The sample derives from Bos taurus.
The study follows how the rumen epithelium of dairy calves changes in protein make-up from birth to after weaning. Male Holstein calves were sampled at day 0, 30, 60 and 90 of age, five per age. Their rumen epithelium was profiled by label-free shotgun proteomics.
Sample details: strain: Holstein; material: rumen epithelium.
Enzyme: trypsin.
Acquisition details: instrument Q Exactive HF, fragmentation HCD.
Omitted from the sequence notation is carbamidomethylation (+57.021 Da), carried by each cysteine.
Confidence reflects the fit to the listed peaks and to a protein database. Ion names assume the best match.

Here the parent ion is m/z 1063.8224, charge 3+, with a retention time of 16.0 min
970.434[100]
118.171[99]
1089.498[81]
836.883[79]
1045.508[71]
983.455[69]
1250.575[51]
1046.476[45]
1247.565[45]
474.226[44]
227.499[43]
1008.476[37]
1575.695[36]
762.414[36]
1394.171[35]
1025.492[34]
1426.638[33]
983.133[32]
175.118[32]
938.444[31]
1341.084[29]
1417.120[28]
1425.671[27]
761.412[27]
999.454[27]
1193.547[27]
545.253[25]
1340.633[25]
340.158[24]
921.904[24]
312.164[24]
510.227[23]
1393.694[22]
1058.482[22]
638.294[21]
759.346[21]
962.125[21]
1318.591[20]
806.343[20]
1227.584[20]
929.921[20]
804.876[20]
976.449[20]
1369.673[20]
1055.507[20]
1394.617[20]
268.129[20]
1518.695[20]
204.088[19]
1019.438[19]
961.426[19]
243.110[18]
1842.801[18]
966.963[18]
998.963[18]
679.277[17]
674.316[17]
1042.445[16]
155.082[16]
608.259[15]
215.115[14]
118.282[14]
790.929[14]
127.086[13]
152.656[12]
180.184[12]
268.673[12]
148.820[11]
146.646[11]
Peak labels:
- 127.086: int(GP-CO)
- 155.082: int(GP)
- 175.118: y1
- 215.115: a4
- 243.110: b4
- 268.129: int(GPP(ox))
- 312.164: a5
- 340.158: b5
- 474.226: y4
- 510.227: b7
- 545.253: y10 2+
- 674.316: b17 2+
- 759.346: b19 2+
- 804.876: y17-CH4SO 2+
- 806.343: y7
- 836.883: y17 2+
- 921.904: y19 2+
- 938.444: y20-CH4SO 2+
- 961.426: y20-H2O 2+
- 970.434: y20 2+
- 976.449: y9
- 998.963: y21 2+
- 1025.492: y10-CH4SO
- 1089.498: y10
- 1193.547: b15
- 1247.565: y12
- 1250.575: b16
- 1318.591: y13
- 1340.633: y29 2+
- 1417.120: y31-NH3 2+
- 1425.671: y31 2+
- 1575.695: y16
- 1842.801: y19
Plausible peptides:
* GGAGPP(ox)GP(ox)EGGKGAAGPP(ox)GPP(ox)GSAGTP(ox)GLQGM(ox)P(ox)GER - 35%
Neutral mass: 3188.445 Da